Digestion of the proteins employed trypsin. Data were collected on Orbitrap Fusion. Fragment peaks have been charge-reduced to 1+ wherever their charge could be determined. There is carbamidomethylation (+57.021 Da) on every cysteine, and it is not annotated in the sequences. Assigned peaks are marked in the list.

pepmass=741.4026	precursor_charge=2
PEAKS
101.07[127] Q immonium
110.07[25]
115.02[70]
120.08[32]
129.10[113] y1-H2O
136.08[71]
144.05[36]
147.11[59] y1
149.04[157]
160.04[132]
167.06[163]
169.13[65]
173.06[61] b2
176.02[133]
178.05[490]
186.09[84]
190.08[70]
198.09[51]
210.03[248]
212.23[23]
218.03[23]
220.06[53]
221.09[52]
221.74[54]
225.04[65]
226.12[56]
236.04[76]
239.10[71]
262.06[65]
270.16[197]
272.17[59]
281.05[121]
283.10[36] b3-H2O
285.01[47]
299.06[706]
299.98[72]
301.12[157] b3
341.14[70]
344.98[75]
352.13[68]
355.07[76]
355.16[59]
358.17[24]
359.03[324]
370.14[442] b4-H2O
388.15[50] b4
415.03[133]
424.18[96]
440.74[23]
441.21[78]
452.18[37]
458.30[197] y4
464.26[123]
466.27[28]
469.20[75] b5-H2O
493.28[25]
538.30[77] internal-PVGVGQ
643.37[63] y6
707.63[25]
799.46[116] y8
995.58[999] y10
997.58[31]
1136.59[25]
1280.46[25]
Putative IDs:
#1 DGQSVPVGVGQPTLK: 99%
Modifications: none; Elemental formula: C64H108N18O22; Error: +1.4 ppm; Bonds covered: 8 of 14; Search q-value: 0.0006; Order taken from the database: D1-G2, P6-V7, G8-V9, G10-Q11, P12-L14